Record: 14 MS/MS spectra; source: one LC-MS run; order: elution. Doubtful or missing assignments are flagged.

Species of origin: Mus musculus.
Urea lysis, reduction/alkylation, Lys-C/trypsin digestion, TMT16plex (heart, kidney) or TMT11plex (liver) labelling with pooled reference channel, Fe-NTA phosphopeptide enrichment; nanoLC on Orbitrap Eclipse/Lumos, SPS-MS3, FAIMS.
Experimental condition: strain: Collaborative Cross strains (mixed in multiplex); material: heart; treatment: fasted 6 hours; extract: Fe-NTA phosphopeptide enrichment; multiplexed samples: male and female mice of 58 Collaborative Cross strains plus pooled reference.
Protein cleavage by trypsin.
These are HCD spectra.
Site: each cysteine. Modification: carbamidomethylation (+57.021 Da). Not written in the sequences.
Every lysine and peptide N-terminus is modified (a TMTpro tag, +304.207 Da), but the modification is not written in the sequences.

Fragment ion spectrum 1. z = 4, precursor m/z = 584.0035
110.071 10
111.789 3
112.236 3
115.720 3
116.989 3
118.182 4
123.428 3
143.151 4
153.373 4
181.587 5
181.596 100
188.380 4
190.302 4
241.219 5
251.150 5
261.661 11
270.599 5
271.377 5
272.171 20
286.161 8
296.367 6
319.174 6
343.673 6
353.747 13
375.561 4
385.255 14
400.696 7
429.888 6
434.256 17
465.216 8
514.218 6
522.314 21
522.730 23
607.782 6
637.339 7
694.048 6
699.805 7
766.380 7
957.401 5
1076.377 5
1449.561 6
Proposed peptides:
* EHDNEDLGDS(+79.97)AEN(+0.98)HLPR | 0.90
Bonds covered: 12 of 16
Organism: Mus musculus
Matched peaks: 272.17 [y2], 385.26 [y3], 522.31 [y4], 261.66 [y4 2+], 637.34 [y5], 319.17 [y5 2+], 766.38 [y6], 434.26 [b1], 286.16 [b2 2+], 343.67 [b3 2+], 400.70 [b4 2+], 465.22 [b5 2+], 522.73 [b6 2+], 607.78 [b8 2+], 514.22 [b6-NH3 2+], 699.81 [b10-H3PO4 2+], 251.15 [HL internal], 110.07 [imm(H)]

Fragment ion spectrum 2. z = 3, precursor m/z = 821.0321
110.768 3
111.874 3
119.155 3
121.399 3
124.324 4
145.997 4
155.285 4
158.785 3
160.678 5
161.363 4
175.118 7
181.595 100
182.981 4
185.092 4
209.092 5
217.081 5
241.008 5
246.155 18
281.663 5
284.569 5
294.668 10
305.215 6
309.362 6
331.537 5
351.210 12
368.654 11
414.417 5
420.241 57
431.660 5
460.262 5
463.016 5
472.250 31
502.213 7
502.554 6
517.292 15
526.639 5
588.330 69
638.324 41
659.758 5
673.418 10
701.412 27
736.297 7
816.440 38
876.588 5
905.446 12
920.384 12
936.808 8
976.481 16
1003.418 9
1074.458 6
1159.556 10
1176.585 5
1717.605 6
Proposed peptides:
* DPALDTNGSLAT(+79.97)PSPS(+79.97)PEAR at M+1 | 0.60
* DPALDT(+79.97)N(+0.98)GSLATPSPS(+79.97)PEAR | 0.20
* DPALDTNGSLATPS(+79.97)PS(+79.97)PEAR at M+1 | 0.10
Organism: Mus musculus
Matched peaks, taking the likeliest candidate: 175.12 [y1], 246.16 [y2], 472.25 [y4], 736.30 [y6], 368.65 [y6 2+], 920.38 [y8], 420.24 [b1], 517.29 [b2], 588.33 [b3], 701.41 [b4], 816.44 [b5], 638.32 [y6-H3PO4], 1003.42 [y9-H3PO4], 502.21 [y9-H3PO4 2+], 1074.46 [y10-H3PO4], 673.42 [a4], 185.09 [PS internal], 217.08 [DT internal], 305.22 [intact tag]

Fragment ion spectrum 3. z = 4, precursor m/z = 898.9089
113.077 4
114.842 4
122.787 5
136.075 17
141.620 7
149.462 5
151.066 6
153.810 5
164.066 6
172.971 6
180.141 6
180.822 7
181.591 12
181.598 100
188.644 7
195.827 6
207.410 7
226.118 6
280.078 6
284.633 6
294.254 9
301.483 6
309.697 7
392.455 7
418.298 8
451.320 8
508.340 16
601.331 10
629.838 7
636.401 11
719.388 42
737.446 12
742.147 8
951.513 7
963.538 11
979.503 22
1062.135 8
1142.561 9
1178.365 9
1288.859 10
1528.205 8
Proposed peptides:
* LGEDPYYT(+79.97)EN(+0.98)GGGQGYSSGPGASPETQGK | 0.80
* other | 0.20
Matched peaks: 451.32 [y1], 508.34 [y2], 636.40 [y3], 737.45 [y4], 963.54 [y6], 418.30 [b1], 719.39 [b4], 979.50 [b6], 1142.56 [b7], 629.84 [y10-NH3 2+], 951.51 [a6], 226.12 [PGA internal], 136.08 [imm(Y)]

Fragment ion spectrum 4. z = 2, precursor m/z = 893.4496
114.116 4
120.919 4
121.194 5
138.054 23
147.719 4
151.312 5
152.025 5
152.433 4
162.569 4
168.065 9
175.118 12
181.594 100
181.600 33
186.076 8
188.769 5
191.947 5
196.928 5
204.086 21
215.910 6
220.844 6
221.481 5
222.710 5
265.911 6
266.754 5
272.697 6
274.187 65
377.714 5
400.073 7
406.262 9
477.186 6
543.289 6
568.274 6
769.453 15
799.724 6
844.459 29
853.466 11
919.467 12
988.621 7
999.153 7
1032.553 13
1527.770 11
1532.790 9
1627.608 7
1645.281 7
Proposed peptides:
* TVS(+79.97)ETDIIPGDVR | 0.65
* TVSET(+79.97)DIIPGDVR | 0.35
These differ only in where the modification sits.
Organism: Mus musculus
Matched peaks, taking the likeliest candidate: 175.12 [y1], 274.19 [y2], 543.29 [y5], 769.45 [y7], 406.26 [b1], 919.47 [b6-H3PO4], 1032.55 [b7-H3PO4], 844.46 [p-H3PO4 2+]

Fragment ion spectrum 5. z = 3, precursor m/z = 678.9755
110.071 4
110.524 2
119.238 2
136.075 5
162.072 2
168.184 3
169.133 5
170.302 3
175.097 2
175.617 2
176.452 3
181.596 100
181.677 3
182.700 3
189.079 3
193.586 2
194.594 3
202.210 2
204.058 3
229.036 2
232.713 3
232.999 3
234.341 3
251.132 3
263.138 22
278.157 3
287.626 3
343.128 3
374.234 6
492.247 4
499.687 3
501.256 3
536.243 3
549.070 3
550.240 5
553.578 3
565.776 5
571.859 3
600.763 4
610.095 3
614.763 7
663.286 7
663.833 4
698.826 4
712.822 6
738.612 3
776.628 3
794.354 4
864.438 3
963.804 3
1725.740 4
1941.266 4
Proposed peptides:
* S(+79.97)PTEYHEPVYANPF | 0.90
* SPT(+79.97)EYHEPVYANPF | 0.05
These differ only in where the modification sits.
Bonds covered: 6 of 13
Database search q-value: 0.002
Organism: Mus musculus
Matched peaks, taking the likeliest candidate: 263.14 [y2], 550.24 [b6 2+], 614.76 [b7 2+], 663.29 [b8 2+], 712.82 [b9 2+], 794.35 [b10 2+], 864.44 [b5-H3PO4], 501.26 [b6-H3PO4 2+], 565.78 [b7-H3PO4 2+], 663.83 [b9-H3PO4 2+], 110.07 [imm(H)], 136.08 [imm(Y)]

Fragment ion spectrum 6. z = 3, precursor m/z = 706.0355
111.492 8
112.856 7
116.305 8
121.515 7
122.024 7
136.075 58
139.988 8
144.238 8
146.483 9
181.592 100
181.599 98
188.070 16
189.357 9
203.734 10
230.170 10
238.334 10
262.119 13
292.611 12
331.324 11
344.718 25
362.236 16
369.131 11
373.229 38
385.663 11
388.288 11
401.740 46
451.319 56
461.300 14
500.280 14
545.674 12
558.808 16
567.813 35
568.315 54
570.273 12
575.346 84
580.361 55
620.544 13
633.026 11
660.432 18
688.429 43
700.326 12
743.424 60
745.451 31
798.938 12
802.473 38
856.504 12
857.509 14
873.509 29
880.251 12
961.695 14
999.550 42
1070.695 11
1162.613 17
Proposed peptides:
* GVNIGGAGS(+79.97)YIYEK | 0.99
Bonds covered: 11 of 13
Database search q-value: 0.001
Organism: Mus musculus
Matched peaks: 451.32 [y1], 580.36 [y2], 743.42 [y3], 856.50 [y4], 362.24 [b1], 461.30 [b2], 575.35 [b3], 688.43 [b4], 745.45 [b5], 802.47 [b6], 873.51 [b7], 999.55 [b9-H3PO4], 1162.61 [b10-H3PO4], 660.43 [a4], 136.08 [imm(Y)]

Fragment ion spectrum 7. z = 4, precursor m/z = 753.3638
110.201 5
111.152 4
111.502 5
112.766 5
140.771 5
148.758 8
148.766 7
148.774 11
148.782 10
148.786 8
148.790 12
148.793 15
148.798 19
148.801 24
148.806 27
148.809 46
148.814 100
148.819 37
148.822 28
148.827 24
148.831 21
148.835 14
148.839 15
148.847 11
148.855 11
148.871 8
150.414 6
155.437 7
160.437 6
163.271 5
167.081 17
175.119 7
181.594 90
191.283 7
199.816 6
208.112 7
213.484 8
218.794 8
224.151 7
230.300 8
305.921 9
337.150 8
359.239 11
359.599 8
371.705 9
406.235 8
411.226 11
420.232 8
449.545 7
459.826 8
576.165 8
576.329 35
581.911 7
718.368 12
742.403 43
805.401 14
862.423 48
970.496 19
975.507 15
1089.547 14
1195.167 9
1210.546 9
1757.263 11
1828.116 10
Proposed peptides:
* PSSPS(+79.97)PMPSSTPSPSLNLGSTEEAIR | 0.85
* PSS(+79.97)PSPMPSSTPSPSLNLGSTEEAIR | 0.05
These differ only in where the modification sits.
Bonds covered: 8 of 25
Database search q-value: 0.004
Organism: Mus musculus
Matched peaks, taking the likeliest candidate: 175.12 [y1], 359.24 [y3], 718.37 [y6], 805.40 [y7], 862.42 [y8], 975.51 [y9], 1089.55 [y10], 576.33 [b3], 742.40 [b5-H3PO4], 970.50 [b7-H3PO4]

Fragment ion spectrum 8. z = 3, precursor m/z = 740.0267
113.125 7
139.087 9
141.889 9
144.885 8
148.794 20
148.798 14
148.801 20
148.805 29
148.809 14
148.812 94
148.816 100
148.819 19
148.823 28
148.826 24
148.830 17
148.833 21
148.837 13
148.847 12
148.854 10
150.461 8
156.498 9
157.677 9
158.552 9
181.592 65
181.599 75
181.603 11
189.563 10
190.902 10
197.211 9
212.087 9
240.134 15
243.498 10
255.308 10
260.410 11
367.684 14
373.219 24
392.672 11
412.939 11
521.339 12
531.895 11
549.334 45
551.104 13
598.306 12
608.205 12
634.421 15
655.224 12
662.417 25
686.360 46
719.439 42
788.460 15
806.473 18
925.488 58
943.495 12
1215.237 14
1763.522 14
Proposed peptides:
* PFLGSM(+15.99)NQPAAPFS(+79.97)PTR | 0.90
Bonds covered: 6 of 16
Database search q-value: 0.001
Organism: Mus musculus
Matched peaks: 373.22 [y3], 392.67 [y6 2+], 549.33 [b2], 662.42 [b3], 719.44 [b4], 806.47 [b5], 686.36 [y6-H3PO4], 925.49 [y9-H3PO4], 788.46 [b5-H2O], 521.34 [a2], 634.42 [a3], 240.13 [PAA internal]

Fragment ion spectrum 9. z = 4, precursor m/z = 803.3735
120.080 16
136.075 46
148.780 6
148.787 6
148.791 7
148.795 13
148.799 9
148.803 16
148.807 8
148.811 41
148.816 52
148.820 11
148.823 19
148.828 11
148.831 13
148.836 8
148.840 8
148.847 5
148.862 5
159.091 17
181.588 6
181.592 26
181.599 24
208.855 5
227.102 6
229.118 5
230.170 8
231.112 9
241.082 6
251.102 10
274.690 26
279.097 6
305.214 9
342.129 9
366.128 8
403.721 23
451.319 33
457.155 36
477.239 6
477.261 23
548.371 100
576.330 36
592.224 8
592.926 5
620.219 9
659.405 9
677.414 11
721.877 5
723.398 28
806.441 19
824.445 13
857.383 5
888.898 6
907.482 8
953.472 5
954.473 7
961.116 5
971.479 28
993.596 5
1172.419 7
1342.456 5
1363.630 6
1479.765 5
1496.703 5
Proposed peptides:
* GDVFTM(+15.99)PEDDYWSYDYVEEPK at M+1 | 0.90
Bonds covered: 8 of 20
Organism: Mus musculus
Matched peaks: 451.32 [y1], 548.37 [y2], 274.69 [y2 2+], 677.41 [y3], 477.26 [b2], 576.33 [b3], 723.40 [b4], 824.45 [b5], 971.48 [b6], 659.41 [y3-H2O], 806.44 [b5-H2O], 907.48 [b6-CH4SO], 953.47 [b6-H2O], 1363.63 [b10-CH4SO], 227.10 [PE internal], 229.12 [VE internal], 251.10 [SY internal], 279.10 [DY internal], 342.13 [PED internal], 366.13 [SYD internal], 457.16 [PEDD internal], 620.22 [PEDDY internal], 120.08 [imm(F)], 136.08 [imm(Y)], 159.09 [imm(W)], 305.21 [intact tag], 954.47 [b6-H2O M+1]

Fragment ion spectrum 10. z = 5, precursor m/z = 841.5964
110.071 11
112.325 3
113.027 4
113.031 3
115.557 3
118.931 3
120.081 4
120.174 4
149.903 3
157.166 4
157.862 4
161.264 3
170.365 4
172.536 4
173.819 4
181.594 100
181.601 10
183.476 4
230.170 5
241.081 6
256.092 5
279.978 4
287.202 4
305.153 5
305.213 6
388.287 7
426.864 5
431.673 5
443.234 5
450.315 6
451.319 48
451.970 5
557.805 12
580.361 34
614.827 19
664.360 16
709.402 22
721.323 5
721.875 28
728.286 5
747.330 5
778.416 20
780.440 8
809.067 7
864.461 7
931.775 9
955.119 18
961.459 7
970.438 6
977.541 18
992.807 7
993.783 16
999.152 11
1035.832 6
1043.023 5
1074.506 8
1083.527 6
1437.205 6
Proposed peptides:
* SLEETLHNVDLSS(+79.97)DDELPRDEEALEDSAEEK at M+1 | 0.40
* SLEETLHNVDLSSDDELPRDEEALEDS(+79.97)AEEK at M+1 | 0.25
* SLEETLHNVDLS(+79.97)SDDELPRDEEALEDSAEEK at M+1 | 0.20
These differ only in where the modification sits.
Organism: Mus musculus
Matched peaks, taking the likeliest candidate: 451.32 [y1], 580.36 [y2], 709.40 [y3], 780.44 [y4], 961.46 [y14 2+], 864.46 [b5], 977.54 [b6], 557.81 [b7 2+], 614.83 [b8 2+], 664.36 [b9 2+], 721.88 [b10 2+], 778.42 [b11 2+], 993.78 [b23 3+], 110.07 [imm(H)], 305.21 [intact tag]

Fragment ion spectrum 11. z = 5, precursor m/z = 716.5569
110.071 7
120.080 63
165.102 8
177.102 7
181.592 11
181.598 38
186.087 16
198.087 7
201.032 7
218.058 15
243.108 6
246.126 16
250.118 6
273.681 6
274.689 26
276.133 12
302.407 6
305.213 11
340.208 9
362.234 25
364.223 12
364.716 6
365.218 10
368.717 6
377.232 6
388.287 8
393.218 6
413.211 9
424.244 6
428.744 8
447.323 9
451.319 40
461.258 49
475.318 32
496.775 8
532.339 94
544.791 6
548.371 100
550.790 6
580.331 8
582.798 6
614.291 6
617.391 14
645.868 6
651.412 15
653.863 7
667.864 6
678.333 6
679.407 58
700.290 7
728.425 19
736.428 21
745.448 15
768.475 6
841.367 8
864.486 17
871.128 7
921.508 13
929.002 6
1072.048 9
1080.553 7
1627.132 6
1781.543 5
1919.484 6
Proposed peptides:
* GIGFGQGAGCLSTDTGEHLGLQFQQS(+79.97)PK | 0.90
Bonds covered: 9 of 27
Organism: Mus musculus
Matched peaks: 451.32 [y1], 548.37 [y2], 274.69 [y2 2+], 362.23 [b1], 475.32 [b2], 532.34 [b3], 679.41 [b4], 736.43 [b5], 864.49 [b6], 921.51 [b7], 617.39 [y3-H3PO4], 745.45 [y4-H3PO4], 413.21 [y4-H2O 2+], 447.32 [a2], 651.41 [a4], 186.09 [GQ internal], 218.06 [GC internal], 243.11 [GQG internal], 276.13 [QF internal], 110.07 [imm(H)], 120.08 [imm(F)], 305.21 [intact tag]

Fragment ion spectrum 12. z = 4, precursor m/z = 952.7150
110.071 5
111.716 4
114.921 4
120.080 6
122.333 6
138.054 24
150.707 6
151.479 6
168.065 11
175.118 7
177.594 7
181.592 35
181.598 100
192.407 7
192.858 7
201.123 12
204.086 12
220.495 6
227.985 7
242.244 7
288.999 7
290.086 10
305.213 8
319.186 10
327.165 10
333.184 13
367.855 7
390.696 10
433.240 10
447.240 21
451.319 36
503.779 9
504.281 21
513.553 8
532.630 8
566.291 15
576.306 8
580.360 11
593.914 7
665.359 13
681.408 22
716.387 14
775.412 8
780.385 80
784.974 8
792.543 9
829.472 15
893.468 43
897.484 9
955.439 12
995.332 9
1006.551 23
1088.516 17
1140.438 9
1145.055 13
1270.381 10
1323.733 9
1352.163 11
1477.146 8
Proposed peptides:
* GM(+15.99)GVDIISGS(+79.97)LALGPIHEFHSDEFSETEK at M+1 | 0.40
* GM(+15.99)GVDIISGSLALGPIHEFHS(+79.97)DEFSETEK at M+1 | 0.25
* GM(+15.99)GVDIIS(+79.97)GSLALGPIHEFHSDEFSETEK at M+1 | 0.25
These differ only in where the modification sits.
Organism: Mus musculus
Matched peaks, taking the likeliest candidate: 451.32 [y1], 580.36 [y2], 681.41 [y3], 897.48 [y5], 566.29 [b3], 665.36 [b4], 780.39 [b5], 893.47 [b6], 1006.55 [b7], 1088.52 [y16-NH3 2+], 1145.06 [y17-NH3 2+], 1352.16 [y22-H3PO4 2+], 716.39 [b5-CH4SO], 829.47 [b6-CH4SO], 110.07 [imm(H)], 120.08 [imm(F)], 305.21 [intact tag]

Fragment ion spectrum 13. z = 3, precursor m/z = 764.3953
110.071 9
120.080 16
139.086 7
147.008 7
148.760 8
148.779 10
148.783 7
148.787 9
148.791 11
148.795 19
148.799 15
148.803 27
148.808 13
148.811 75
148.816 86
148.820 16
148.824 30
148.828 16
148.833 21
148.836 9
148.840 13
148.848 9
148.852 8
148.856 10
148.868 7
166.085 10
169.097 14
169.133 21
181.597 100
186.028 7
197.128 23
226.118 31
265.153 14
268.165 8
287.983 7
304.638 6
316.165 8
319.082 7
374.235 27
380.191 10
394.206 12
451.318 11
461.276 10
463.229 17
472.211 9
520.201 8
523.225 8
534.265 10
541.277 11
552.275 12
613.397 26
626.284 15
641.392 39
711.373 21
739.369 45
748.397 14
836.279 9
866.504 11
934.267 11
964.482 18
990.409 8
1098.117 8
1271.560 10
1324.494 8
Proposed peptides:
* S(+79.97)PGLPQPAFPPGQTAPVVF | 0.90
Bonds covered: 7 of 18
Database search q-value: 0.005
Organism: Mus musculus
Matched peaks: 166.09 [y1], 265.15 [y2], 461.28 [y4], 472.21 [b1], 626.28 [b3], 739.37 [b4], 964.48 [b6], 641.39 [b4-H3PO4], 866.50 [b6-H3PO4], 711.37 [a4], 120.08 [imm(F)]

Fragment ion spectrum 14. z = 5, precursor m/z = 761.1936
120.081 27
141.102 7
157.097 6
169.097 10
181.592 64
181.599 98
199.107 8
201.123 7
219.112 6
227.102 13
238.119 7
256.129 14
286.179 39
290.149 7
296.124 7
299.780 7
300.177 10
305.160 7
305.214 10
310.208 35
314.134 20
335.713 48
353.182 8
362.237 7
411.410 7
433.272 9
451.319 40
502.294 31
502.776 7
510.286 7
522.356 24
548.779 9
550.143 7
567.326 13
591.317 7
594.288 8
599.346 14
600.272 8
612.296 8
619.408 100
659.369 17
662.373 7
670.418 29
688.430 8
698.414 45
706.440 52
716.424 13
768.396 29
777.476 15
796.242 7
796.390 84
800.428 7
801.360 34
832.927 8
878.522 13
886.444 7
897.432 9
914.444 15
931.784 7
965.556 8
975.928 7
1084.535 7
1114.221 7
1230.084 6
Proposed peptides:
* GAS(+79.97)PVPESSLTADLLSVDAFAAPSPASTASPAK at M+1 | 0.90
Bonds covered: 13 of 32
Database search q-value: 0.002
Organism: Mus musculus
Matched peaks: 451.32 [y1], 522.36 [y2], 619.41 [y3], 310.21 [y3 2+], 706.44 [y4], 777.48 [y5], 878.52 [y6], 965.56 [y7], 567.33 [y9 2+], 659.37 [y11 2+], 362.24 [b1], 433.27 [b2], 600.27 [b3], 796.39 [b5], 688.43 [y4-H2O], 510.29 [y8-NH3 2+], 502.29 [b3-H3PO4], 599.35 [b4-H3PO4], 698.41 [b5-H3PO4], 768.40 [a5], 141.10 [AP-CO internal], 169.10 [AP internal], 199.11 [PE-CO internal], 201.12 [SL internal], 219.11 [AF internal], 227.10 [PE internal], 238.12 [APS-H2O internal], 256.13 [APS internal], 290.15 [AFA internal], 296.12 [PES-H2O internal], 314.13 [PES internal], 353.18 [APSP internal], 120.08 [imm(F)], 305.21 [intact tag]